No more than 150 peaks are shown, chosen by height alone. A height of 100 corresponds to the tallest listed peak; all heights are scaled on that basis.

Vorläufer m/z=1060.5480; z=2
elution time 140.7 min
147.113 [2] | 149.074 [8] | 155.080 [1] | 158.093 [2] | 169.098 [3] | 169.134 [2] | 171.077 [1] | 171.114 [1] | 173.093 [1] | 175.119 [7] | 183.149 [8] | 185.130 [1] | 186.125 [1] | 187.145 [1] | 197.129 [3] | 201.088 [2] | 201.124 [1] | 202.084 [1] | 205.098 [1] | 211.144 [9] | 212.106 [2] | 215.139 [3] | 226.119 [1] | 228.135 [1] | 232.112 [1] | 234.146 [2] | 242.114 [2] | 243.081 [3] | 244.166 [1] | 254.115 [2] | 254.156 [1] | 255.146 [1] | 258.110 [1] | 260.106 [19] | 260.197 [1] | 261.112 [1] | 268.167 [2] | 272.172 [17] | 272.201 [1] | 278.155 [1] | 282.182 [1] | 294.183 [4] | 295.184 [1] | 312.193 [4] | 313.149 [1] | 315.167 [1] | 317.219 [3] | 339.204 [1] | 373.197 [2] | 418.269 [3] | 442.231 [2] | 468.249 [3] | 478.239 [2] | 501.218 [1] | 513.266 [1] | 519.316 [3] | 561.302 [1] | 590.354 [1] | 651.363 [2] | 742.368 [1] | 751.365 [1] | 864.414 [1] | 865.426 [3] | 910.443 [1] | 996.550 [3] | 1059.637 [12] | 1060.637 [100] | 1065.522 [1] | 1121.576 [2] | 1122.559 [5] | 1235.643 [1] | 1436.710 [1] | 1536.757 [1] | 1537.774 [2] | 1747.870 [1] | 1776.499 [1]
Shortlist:
- MQLPLTSNLGTVN(deam)C(cam)ATTGIK (prob. 95%)
Chemical formula: C89H154N24O31S2
Monoisotopic mass: 2119.0653 Da
Precursor error: +7.6 ppm
Backbone bonds with an ion: 13 of 19
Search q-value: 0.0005
Measured neutral mass: 2119.081 Da
Residues whose order the peaks leave open: M1-Q2, P4-L5, S7-N8, T11-C14
Explained peaks: 147.11 is y1, 232.11 is a2, 243.08 is b2-NH3, 260.11 is b2, 260.20 is y2, 261.11 is b2+i, 294.18 is internal PLT-H2O, 295.18 is internal PLT-H2O+i, 312.19 is internal PLT, 315.17 is internal SNL, 317.22 is y3, 339.20 is internal QLP, 373.20 is b3, 418.27 is y4, 513.27 is internal PLTSN, 519.32 is y5, 590.35 is y6, 865.43 is y17-H2O^2, 1065.52 is y10, 1122.56 is y11, 1235.64 is y12, 1436.71 is y14, 1537.77 is y15, 1747.87 is y17

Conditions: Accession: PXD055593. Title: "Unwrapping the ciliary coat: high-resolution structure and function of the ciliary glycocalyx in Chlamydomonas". The sample material stems from Chlamydomonas reinhardtii. The sample: strain: M32; genotype: wild type; material: isolated cilia. The peptides come from proteins digested with trypsin. Fragmentation: HCD; instrument: Q Exactive HF.